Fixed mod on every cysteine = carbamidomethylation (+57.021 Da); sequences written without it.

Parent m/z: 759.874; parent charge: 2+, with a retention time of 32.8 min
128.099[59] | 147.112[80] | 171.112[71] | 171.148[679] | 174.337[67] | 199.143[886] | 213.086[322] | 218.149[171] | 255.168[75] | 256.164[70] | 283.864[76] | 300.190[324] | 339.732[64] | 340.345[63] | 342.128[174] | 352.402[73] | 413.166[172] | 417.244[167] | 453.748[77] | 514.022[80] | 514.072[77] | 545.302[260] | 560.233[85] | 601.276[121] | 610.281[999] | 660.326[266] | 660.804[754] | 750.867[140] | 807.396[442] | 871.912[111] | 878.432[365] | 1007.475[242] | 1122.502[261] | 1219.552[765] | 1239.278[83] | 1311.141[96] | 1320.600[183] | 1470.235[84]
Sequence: VVTPDEAFDQAQAK
ID confidence: confident, 99%
PTMs: none | Calculated mass: 1517.7362 Da | Cleavages seen: 11 of 13 | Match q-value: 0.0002
Ion assignments:
y(1) 147.112
a(2) 171.148
b(2) 199.143
internal PD 213.086
y(2) 218.149
b(3) 300.190
internal PDE 342.128
internal PDEA 413.166
y(4) 417.244
y(5) 545.302
internal PDEAF 560.233
y(11)-H2O^2+ 601.276
y(11)^2+ 610.281
y(6) 660.326
y(12)^2+ 660.804
prec-H2O^2+ 750.867
y(7) 807.396
y(8) 878.432
y(9) 1007.475
y(10) 1122.502
y(11) 1219.552
y(12) 1320.600

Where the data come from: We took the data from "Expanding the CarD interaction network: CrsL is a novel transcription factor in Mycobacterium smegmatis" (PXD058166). organism=Mycolicibacterium smegmatis. Conditions of this sample: material: cells; genotype: CarD-FLAG; treatment: anhydrotetracycline induction; dose: 1 ng/mL anhydrotetracycline; time: stationary phase (24 h); medium: Middlebrook 7H9 with 0.2% glycerol and 0.05% Tween 80; extract: anti-FLAG immunoprecipitation eluate. Digestion enzyme: trypsin. Run on Orbitrap Fusion Lumos, fragmented with HCD.